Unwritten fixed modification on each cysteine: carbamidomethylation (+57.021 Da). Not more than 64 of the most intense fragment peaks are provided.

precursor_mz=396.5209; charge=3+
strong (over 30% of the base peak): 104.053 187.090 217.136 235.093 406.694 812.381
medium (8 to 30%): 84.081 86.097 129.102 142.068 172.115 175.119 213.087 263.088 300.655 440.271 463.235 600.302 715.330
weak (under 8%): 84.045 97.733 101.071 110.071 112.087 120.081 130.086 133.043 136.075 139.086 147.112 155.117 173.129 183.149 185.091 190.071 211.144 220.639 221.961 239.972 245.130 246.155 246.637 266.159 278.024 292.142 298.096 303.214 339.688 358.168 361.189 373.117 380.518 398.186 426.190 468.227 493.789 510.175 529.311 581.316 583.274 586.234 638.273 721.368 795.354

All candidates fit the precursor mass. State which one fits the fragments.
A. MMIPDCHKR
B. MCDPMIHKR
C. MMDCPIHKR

A, MMIPDCHKR. b and y ions matched in the spectrum: 12 for A, 4 for B and 6 for C.

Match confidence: secure, 99%
Annotation:
406.694,y6²⁺
104.053,imm(M)
812.381,y6
217.136,internal-MI-CO
235.093,a2
86.097,imm(L/I)
600.302,y4
715.330,y5
175.119,y1
263.088,b2
84.081,imm(K-NH3)
300.655,y4²⁺
463.235,y7²⁺
213.087,internal-PD
440.271,y3
303.214,y2
358.168,y5²⁺
638.273,internal-PDCHK
245.130,internal-MI
110.071,imm(H)
185.091,internal-PD-CO
373.117,internal-PDC
292.142,y4-NH3²⁺
510.175,internal-PDCH
183.149,internal-IP-CO
211.144,internal-IP
795.354,y6-NH3
112.087,imm(R-NH3)
298.096,internal-CH
266.159,internal-HK
426.190,internal-CHK
220.639,y3²⁺
583.274,y4-NH3
133.043,imm(C(cam))